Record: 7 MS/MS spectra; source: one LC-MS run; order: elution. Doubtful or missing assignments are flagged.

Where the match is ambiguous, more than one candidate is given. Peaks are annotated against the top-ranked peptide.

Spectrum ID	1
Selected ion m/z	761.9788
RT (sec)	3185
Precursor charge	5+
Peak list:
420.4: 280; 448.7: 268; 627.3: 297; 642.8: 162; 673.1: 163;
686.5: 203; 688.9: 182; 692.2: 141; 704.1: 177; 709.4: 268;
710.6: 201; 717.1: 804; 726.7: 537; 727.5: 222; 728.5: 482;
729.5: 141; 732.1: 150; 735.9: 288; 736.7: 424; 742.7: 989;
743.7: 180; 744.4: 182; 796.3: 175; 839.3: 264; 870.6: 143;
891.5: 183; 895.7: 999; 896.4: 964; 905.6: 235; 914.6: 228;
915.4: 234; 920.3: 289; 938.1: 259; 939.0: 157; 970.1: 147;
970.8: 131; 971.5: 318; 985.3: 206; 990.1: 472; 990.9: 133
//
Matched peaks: y5 (627.3), y7 (839.3), y7 2+ (420.4), y8 (896.4), y8 2+ (448.7), b26 3+ (990.1)
Peptide candidates:
1) (+57.02)-ILPSVSHKPFESIDQGHVTHNWDEVGPDPNQLR (0.20)
2) ILPSVSHKPFESIDQGH(+57.02)VTHNWDEVGPDPNQLR (0.05)
3) ILPSVSH(+57.02)KPFESIDQGHVTHNWDEVGPDPNQLR (0.05)

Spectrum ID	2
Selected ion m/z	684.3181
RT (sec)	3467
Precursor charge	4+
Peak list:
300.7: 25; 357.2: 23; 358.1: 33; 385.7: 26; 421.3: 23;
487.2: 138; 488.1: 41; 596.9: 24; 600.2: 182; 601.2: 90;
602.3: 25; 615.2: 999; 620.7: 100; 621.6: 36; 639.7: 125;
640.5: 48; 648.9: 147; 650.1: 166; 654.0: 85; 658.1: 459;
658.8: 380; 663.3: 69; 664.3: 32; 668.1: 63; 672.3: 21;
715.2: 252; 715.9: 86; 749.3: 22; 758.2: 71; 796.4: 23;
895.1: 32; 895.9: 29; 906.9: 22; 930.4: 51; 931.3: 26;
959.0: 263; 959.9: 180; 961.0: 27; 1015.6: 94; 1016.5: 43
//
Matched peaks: y3 (358.1), y4 (487.2), y5 (600.2), y5 2+ (300.7), y6 2+ (357.2), y7 2+ (385.7), y8 2+ (421.3), y17 3+ (658.8), y4 isotope (488.1), y5 isotope (601.2)
Peptide candidates:
1) (+57.02)-SPWSMDENLM(+15.99)HISYEAGILENPK (0.15)
2) SPWSMDENLM(+15.99)H(+57.02)ISYEAGILENPK (0.10)

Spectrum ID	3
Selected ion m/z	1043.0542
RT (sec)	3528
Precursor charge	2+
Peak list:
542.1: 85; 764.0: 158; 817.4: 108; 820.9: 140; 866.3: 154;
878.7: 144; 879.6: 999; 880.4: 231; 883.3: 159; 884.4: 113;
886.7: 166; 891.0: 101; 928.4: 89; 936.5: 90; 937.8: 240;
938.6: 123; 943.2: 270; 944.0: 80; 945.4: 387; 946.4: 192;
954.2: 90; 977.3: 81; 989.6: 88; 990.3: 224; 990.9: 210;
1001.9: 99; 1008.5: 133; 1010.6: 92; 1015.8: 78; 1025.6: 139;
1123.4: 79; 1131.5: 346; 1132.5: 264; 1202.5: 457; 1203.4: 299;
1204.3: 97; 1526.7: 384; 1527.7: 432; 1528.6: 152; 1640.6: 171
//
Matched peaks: y7 (817.4), y8 (945.4), y10 (1131.5), y11 (1202.5), y14 (1526.7), y14 2+ (764.0), y15 (1640.6), y15 2+ (820.9), y16 2+ (886.7), y17 2+ (943.2), b8 (883.3), y8-NH3 (928.4), b5-NH3 (542.1), b8-NH3 (866.3), b11-NH3 (1123.4), b8 isotope (884.4), y8 isotope (946.4), y10 isotope (1132.5), y11 isotope (1203.4), y14 isotope (1527.7)
Peptide candidates:
1) TVLMNPNIASVQTNE(+57.02)VGLK (0.35)

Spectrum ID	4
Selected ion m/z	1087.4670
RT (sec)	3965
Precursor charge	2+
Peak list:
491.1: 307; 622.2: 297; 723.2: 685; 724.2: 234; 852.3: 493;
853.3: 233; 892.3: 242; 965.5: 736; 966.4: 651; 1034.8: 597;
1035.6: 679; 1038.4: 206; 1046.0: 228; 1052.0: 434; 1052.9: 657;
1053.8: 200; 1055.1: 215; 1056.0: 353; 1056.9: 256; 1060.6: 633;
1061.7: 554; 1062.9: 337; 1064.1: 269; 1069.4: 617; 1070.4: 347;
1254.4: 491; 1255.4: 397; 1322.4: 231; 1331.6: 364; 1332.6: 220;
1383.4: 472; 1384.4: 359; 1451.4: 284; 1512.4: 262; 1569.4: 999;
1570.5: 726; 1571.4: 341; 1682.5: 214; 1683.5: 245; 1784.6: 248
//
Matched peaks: y4 (491.1), y5 (622.2), y6 (723.2), y7 (852.3), y10 (1254.4), y11 (1383.4), y12 (1512.4), y13 (1569.4), y14 (1682.5), b11 (1322.4), b12 (1451.4), b14 (1683.5), b15 (1784.6), a8 or y15 2+ (892.3), y6 isotope (724.2), y7 isotope (853.3), y10 isotope (1255.4), y11 isotope (1384.4), y13 isotope (1570.5)
Peptide candidates:
1) NEFTLGEEC(+57.02)ELETMTGE(+57.02)K (0.65)

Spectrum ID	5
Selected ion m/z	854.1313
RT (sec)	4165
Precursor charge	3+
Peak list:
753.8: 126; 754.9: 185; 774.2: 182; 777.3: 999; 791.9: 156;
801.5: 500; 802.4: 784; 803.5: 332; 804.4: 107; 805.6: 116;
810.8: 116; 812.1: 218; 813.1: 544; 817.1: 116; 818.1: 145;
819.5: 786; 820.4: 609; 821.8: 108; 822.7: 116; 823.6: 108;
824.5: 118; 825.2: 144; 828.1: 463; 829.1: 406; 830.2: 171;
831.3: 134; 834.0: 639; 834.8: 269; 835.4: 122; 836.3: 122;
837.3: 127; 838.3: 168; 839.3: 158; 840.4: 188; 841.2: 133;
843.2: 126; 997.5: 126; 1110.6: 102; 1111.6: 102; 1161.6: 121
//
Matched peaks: y9 (997.5), y10 (1110.6), b7 (840.4)
Peptide candidates:
1) (+57.02)-AAVLWELHKPFTIEDIEVAPPK (0.30)

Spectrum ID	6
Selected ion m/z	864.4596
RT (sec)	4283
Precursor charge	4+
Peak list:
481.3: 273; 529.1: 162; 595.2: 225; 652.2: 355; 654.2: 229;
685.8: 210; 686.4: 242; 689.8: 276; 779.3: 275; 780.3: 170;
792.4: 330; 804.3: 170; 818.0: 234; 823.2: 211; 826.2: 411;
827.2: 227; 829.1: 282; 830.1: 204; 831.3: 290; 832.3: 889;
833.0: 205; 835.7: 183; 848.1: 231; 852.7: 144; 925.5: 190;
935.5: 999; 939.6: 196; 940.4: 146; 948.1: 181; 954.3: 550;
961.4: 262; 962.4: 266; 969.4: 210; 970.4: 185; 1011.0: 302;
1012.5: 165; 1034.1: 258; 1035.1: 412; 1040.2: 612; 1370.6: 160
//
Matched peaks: y5 (595.2), y6 (652.2), y9 (961.4), y9 2+ (481.3), b18 2+ (1034.1), b18 3+ (689.8), b23 3+ (832.3), b26 3+ (935.5), b27 3+ (954.3), b29 3+ (1011.0), b30 3+ (1040.2), y14-H2O (1370.6), b14 2+ or b23-H2O 3+ (826.2)
Peptide candidates:
1) (+57.02)-KRPIHLSFDVDGLDPAFTPATGTPVLGGLSYR (0.25)
2) KRPIH(+57.02)LSFDVDGLDPAFTPATGTPVLGGLSYR (0.05)

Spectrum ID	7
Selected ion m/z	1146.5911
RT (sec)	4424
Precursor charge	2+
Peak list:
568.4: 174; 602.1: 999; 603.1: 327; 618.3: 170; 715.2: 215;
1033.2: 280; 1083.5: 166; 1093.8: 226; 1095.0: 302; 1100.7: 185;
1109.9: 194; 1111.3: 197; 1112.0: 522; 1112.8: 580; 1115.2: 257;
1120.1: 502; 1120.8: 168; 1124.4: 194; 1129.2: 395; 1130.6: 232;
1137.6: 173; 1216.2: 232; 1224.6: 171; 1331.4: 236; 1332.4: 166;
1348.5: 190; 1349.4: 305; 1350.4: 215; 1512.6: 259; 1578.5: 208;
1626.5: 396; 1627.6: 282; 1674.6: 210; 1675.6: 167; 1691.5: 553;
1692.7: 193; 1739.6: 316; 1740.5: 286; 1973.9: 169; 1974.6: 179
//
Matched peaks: y5 (618.3), y11 (1349.4), y12 (1512.6), y13 (1626.5), y14 (1739.6), b15 (1674.6), b17 (1973.9), y11-H2O (1331.4), y17 2+ or y8 (1033.2), p-H2O 2+ (1137.6), y11 isotope (1350.4), y13 isotope (1627.6), b15 isotope (1675.6), y14 isotope (1740.5)
Peptide candidates:
1) VAGLLVLNYSNDYN(+0.98)HWLATK (0.25)
2) VAGLLVLNYSN(+0.98)DYNHWLATK (0.15)

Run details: Experimental condition: material: liver. Protein digestion was performed with trypsin. The fragments were produced by CID. Low-resolution MS/MS; allow 0.5 m/z on fragment masses.